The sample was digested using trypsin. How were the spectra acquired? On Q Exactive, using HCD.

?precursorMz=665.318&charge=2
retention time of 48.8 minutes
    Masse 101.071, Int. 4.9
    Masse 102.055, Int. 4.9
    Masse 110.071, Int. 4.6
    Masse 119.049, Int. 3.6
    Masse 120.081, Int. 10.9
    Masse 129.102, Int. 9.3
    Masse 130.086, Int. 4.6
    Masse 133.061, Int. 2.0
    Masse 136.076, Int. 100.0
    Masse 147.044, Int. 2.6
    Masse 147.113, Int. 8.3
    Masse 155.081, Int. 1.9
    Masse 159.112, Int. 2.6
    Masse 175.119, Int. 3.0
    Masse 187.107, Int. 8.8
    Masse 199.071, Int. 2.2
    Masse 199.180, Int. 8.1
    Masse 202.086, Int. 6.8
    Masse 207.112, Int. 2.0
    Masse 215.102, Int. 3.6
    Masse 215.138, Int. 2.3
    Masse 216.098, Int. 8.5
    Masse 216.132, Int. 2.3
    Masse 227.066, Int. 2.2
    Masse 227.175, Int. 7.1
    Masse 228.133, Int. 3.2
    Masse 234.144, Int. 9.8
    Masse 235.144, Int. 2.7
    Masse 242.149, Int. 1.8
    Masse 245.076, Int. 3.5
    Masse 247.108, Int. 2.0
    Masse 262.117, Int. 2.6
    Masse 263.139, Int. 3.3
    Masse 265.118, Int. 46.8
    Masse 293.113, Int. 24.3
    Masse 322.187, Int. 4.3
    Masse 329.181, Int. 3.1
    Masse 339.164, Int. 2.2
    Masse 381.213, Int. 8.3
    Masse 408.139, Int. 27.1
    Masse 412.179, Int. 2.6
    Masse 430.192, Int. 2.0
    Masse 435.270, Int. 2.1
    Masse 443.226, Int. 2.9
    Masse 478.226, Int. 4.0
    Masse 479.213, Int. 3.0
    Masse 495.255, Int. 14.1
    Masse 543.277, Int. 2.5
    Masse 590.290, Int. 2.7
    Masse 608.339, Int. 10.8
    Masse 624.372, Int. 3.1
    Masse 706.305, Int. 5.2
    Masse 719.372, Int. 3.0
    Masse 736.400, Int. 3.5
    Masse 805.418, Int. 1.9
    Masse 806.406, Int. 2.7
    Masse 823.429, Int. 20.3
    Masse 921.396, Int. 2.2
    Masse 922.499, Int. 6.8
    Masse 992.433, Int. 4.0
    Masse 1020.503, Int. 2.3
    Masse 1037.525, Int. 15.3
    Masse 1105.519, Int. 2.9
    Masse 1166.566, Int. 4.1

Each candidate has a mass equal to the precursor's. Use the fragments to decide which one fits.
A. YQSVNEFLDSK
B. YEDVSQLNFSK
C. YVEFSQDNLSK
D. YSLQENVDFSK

YEDVSQLNFSK, choice B.

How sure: near certain, 99%
Assigned peaks:
mz,ion
147.113,y(1)
234.144,y(2)
381.213,y(3)
495.255,y(4)
608.339,y(5)
736.400,y(6)
823.429,y(7)
922.499,y(8)
1037.525,y(9)
1166.566,y(10)
293.113,b(2)
408.139,b(3)
129.102,y(1)-H2O
130.086,y(1)-NH3
216.132,y(2)-H2O
478.226,y(4)-NH3
719.372,y(6)-NH3
805.418,y(7)-H2O
806.406,y(7)-NH3
1020.503,y(9)-NH3
265.118,a(2)
159.112,int(VS-CO)
187.107,int(VS)
215.102,int(DV)
216.098,int(SQ)
227.066,int(ED-H2O)
228.133,int(LN)
242.149,int(QL)
245.076,int(ED)
262.117,int(NF)
329.181,int(SQL)
430.192,int(DVSQ)
443.226,int(SQLN)
101.071,imm(Q)
102.055,imm(E)
120.081,imm(F)
136.076,imm(Y)